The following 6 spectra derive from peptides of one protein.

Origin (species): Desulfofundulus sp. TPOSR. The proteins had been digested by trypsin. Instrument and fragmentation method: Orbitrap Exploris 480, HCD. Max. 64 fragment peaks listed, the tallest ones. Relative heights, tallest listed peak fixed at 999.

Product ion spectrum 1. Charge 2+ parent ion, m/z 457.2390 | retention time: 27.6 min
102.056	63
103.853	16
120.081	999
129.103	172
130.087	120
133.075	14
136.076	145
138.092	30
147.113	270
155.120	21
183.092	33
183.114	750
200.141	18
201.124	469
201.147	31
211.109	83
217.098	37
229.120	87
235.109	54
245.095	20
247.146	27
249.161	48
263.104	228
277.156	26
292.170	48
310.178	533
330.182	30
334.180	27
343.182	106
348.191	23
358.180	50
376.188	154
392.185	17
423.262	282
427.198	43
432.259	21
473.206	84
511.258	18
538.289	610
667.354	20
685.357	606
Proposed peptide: EVFDIYK, 0.99
Annotated peaks:
102.056	63	a1
103.853	16	n/a
120.081	999	imm F
129.103	172	y1-H2O
130.087	120	y1-NH3
133.075	14	n/a
136.076	145	imm Y
138.092	30	n/a
147.113	270	y1
155.120	21	n/a
183.092	33	n/a
183.114	750	n/a
200.141	18	n/a
201.124	469	a2
201.147	31	n/a
211.109	83	b2-H2O
217.098	37	n/a
229.120	87	b2
235.109	54	int FD-CO
245.095	20	n/a
247.146	27	int VF
249.161	48	int IY-CO
263.104	228	int FD
277.156	26	int IY
292.170	48	n/a
310.178	533	y2
330.182	30	n/a
334.180	27	y5-H2O++
343.182	106	y5++
348.191	23	a3
358.180	50	b3-H2O
376.188	154	b3
392.185	17	int DIY
423.262	282	y3
427.198	43	n/a
432.259	21	n/a
473.206	84	b4-H2O
511.258	18	n/a
538.289	610	y4
667.354	20	y5-H2O
685.357	606	y5

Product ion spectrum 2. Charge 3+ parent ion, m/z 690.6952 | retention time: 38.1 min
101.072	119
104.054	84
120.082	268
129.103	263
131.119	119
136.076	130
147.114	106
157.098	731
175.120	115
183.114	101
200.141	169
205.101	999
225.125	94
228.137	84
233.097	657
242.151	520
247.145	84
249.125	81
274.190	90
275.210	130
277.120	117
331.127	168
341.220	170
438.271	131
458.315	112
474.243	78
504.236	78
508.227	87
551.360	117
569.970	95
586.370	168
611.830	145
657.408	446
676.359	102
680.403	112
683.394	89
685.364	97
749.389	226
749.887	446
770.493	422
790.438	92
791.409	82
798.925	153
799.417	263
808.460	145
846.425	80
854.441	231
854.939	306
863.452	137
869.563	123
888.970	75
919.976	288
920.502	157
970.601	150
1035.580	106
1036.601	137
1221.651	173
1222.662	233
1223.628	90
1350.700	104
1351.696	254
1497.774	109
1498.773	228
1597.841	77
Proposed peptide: TMLQVFEGENLQELYKK, 0.99
Annotated peaks:
101.072	119	imm Q
104.054	84	imm M
120.082	268	imm F
129.103	263	y1-H2O
131.119	119	n/a
136.076	130	imm Y
147.114	106	y1
157.098	731	n/a
175.120	115	n/a
183.114	101	n/a
200.141	169	n/a
205.101	999	a2
225.125	94	n/a
228.137	84	n/a
233.097	657	b2
242.151	520	n/a
247.145	84	n/a
249.125	81	n/a
274.190	90	n/a
275.210	130	y2
277.120	117	n/a
331.127	168	n/a
341.220	170	int LQV
438.271	131	y3
458.315	112	n/a
474.243	78	b4
504.236	78	n/a
508.227	87	n/a
551.360	117	y4
569.970	95	n/a
586.370	168	n/a
611.830	145	n/a
657.408	446	n/a
676.359	102	n/a
680.403	112	y5
683.394	89	n/a
685.364	97	n/a
749.389	226	y12++
749.887	446	n/a
770.493	422	n/a
790.438	92	n/a
791.409	82	n/a
798.925	153	y13++
799.417	263	n/a
808.460	145	y6
846.425	80	n/a
854.441	231	y14-NH3++
854.939	306	y14-NH3++ 13C
863.452	137	n/a
869.563	123	n/a
888.970	75	n/a
919.976	288	n/a
920.502	157	n/a
970.601	150	n/a
1035.580	106	y8
1036.601	137	n/a
1221.651	173	y10
1222.662	233	y10 13C
1223.628	90	n/a
1350.700	104	y11
1351.696	254	n/a
1497.774	109	y12
1498.773	228	n/a
1597.841	77	n/a

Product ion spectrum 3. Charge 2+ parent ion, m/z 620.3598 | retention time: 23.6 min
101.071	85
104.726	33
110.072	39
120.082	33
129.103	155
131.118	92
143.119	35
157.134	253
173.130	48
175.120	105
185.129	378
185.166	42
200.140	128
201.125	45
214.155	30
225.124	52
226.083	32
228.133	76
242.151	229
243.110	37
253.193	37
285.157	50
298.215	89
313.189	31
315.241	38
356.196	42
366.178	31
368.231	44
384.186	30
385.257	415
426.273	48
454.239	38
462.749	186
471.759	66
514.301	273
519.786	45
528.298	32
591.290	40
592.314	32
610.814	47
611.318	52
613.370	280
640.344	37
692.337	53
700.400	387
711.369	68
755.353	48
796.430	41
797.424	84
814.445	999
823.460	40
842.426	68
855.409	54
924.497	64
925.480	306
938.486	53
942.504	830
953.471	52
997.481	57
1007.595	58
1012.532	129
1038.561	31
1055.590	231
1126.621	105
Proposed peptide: LAIQNSVEPIR, 0.99
Annotated peaks:
101.071	85	imm Q
104.726	33	n/a
110.072	39	n/a
120.082	33	n/a
129.103	155	n/a
131.118	92	n/a
143.119	35	n/a
157.134	253	a2
173.130	48	n/a
175.120	105	y1
185.129	378	b2
185.166	42	n/a
200.140	128	n/a
201.125	45	n/a
214.155	30	int IQ-CO
225.124	52	n/a
226.083	32	n/a
228.133	76	n/a
242.151	229	int IQ
243.110	37	int QN
253.193	37	n/a
285.157	50	n/a
298.215	89	b3
313.189	31	int AIQ
315.241	38	n/a
356.196	42	int IQN
366.178	31	n/a
368.231	44	y3-NH3
384.186	30	n/a
385.257	415	y3
426.273	48	b4
454.239	38	n/a
462.749	186	y8-H2O++
471.759	66	y8++
514.301	273	y4
519.786	45	y9-NH3++
528.298	32	y9++
591.290	40	n/a
592.314	32	n/a
610.814	47	n/a
611.318	52	n/a
613.370	280	y5
640.344	37	n/a
692.337	53	n/a
700.400	387	y6
711.369	68	n/a
755.353	48	n/a
796.430	41	y7-H2O
797.424	84	y7-NH3
814.445	999	y7
823.460	40	n/a
842.426	68	n/a
855.409	54	n/a
924.497	64	y8-H2O
925.480	306	y8-NH3
938.486	53	n/a
942.504	830	y8
953.471	52	n/a
997.481	57	n/a
1007.595	58	n/a
1012.532	129	n/a
1038.561	31	y9-NH3
1055.590	231	y9
1126.621	105	y10

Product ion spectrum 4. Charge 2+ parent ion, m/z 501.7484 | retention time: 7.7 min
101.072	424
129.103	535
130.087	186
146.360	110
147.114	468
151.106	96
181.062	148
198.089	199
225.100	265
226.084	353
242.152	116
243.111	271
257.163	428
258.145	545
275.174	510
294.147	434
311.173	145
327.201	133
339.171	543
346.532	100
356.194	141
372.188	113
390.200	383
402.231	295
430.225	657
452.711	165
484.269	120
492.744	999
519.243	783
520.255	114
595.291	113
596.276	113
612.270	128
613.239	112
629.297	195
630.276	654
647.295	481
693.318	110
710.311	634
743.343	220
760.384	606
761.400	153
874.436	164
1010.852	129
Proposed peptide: QNLQEDQK, 0.99
Annotated peaks:
101.072	424	a1
129.103	535	y1-H2O
130.087	186	y1-NH3
146.360	110	n/a
147.114	468	y1
151.106	96	n/a
181.062	148	n/a
198.089	199	n/a
225.100	265	b2-H2O
226.084	353	b2-NH3
242.152	116	int LQ
243.111	271	b2
257.163	428	y2-H2O
258.145	545	y2-NH3
275.174	510	y2
294.147	434	n/a
311.173	145	n/a
327.201	133	n/a
339.171	543	b3-NH3
346.532	100	n/a
356.194	141	b3
372.188	113	y3-H2O
390.200	383	y3
402.231	295	n/a
430.225	657	n/a
452.711	165	n/a
484.269	120	n/a
492.744	999	p-H2O++
519.243	783	y4
520.255	114	n/a
595.291	113	b5-H2O
596.276	113	b5-NH3
612.270	128	n/a
613.239	112	n/a
629.297	195	y5-H2O
630.276	654	y5-NH3
647.295	481	y5
693.318	110	n/a
710.311	634	b6-H2O
743.343	220	y6-NH3
760.384	606	y6
761.400	153	n/a
874.436	164	y7
1010.852	129	n/a

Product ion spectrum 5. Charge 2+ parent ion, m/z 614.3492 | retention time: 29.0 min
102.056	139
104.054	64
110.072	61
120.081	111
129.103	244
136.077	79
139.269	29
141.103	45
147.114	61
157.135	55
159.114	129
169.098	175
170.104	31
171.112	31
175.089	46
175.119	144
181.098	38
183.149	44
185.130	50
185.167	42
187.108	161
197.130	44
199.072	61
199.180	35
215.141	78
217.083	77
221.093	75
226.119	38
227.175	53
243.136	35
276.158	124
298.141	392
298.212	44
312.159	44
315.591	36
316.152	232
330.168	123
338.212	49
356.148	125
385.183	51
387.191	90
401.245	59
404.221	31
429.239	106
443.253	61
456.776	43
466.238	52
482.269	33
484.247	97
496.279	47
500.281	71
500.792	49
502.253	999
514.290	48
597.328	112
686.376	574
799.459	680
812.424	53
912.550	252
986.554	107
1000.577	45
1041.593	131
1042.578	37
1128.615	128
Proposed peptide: VSEILALPEEK, 0.99
Annotated peaks:
102.056	139	imm E
104.054	64	n/a
110.072	61	n/a
120.081	111	n/a
129.103	244	y1-H2O
136.077	79	n/a
139.269	29	n/a
141.103	45	n/a
147.114	61	y1
157.135	55	int LA-CO
159.114	129	a2
169.098	175	b2-H2O
170.104	31	n/a
171.112	31	n/a
175.089	46	n/a
175.119	144	n/a
181.098	38	n/a
183.149	44	n/a
185.130	50	int LA
185.167	42	n/a
187.108	161	b2
197.130	44	n/a
199.072	61	int SE-H2O
199.180	35	int IL-CO
215.141	78	int EI-CO
217.083	77	int SE
221.093	75	n/a
226.119	38	n/a
227.175	53	int IL
243.136	35	int EI
276.158	124	y2
298.141	392	b3-H2O
298.212	44	int ILA
312.159	44	int SEI-H2O
315.591	36	n/a
316.152	232	b3
330.168	123	int SEI
338.212	49	n/a
356.148	125	int PEE
385.183	51	n/a
387.191	90	y3-H2O
401.245	59	a4
404.221	31	n/a
429.239	106	b4
443.253	61	int SEIL
456.776	43	y8++
466.238	52	n/a
482.269	33	n/a
484.247	97	y4-H2O
496.279	47	n/a
500.281	71	n/a
500.792	49	n/a
502.253	999	y4
514.290	48	n/a
597.328	112	y5-H2O
686.376	574	y6
799.459	680	y7
812.424	53	n/a
912.550	252	y8
986.554	107	n/a
1000.577	45	n/a
1041.593	131	y9
1042.578	37	n/a
1128.615	128	y10

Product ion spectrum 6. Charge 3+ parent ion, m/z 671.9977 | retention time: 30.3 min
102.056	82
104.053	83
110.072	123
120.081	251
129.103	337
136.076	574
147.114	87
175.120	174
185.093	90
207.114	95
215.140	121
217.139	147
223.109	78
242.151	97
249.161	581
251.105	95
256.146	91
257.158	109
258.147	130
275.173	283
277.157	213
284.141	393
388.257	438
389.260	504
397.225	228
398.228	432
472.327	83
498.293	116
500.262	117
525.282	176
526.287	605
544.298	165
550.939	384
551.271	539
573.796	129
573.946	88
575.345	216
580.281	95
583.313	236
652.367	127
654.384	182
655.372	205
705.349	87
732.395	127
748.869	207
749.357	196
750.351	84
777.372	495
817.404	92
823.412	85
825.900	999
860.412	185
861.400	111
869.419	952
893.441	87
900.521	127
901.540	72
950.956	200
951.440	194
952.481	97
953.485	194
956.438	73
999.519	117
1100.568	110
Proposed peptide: LYSPGSEDVLWYSEGRR, 0.99
Annotated peaks:
102.056	82	imm E
104.053	83	n/a
110.072	123	n/a
120.081	251	n/a
129.103	337	n/a
136.076	574	imm Y
147.114	87	n/a
175.120	174	y1
185.093	90	n/a
207.114	95	n/a
215.140	121	n/a
217.139	147	n/a
223.109	78	n/a
242.151	97	n/a
249.161	581	a2
251.105	95	n/a
256.146	91	n/a
257.158	109	n/a
258.147	130	n/a
275.173	283	n/a
277.157	213	b2
284.141	393	n/a
388.257	438	n/a
389.260	504	n/a
397.225	228	n/a
398.228	432	n/a
472.327	83	n/a
498.293	116	n/a
500.262	117	y4-NH3
525.282	176	n/a
526.287	605	n/a
544.298	165	n/a
550.939	384	y14+++
551.271	539	y14+++ 13C
573.796	129	n/a
573.946	88	n/a
575.345	216	n/a
580.281	95	n/a
583.313	236	y9++
652.367	127	n/a
654.384	182	n/a
655.372	205	n/a
705.349	87	y11++
732.395	127	n/a
748.869	207	y12++
749.357	196	n/a
750.351	84	n/a
777.372	495	y13++
817.404	92	n/a
823.412	85	n/a
825.900	999	y14++
860.412	185	y15-H2O++
861.400	111	n/a
869.419	952	y15++
893.441	87	n/a
900.521	127	n/a
901.540	72	n/a
950.956	200	y16++
951.440	194	n/a
952.481	97	n/a
953.485	194	n/a
956.438	73	n/a
999.519	117	n/a
1100.568	110	n/a

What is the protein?
ATP-binding protein (SAMN02745219_01082, A0A1M6E0A6, Desulfofundulus thermosubterraneus).

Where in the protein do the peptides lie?
QNLQEDQK (274-281), LYSPGSEDVLWYSEGRR (635-651), EVFDIYK (849-855), LAIQNSVEPIR (907-917), TMLQVFEGENLQELYKK (970-986), VSEILALPEEK (1104-1114).

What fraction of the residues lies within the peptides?
Together they cover 71 out of 1134 residues (6%).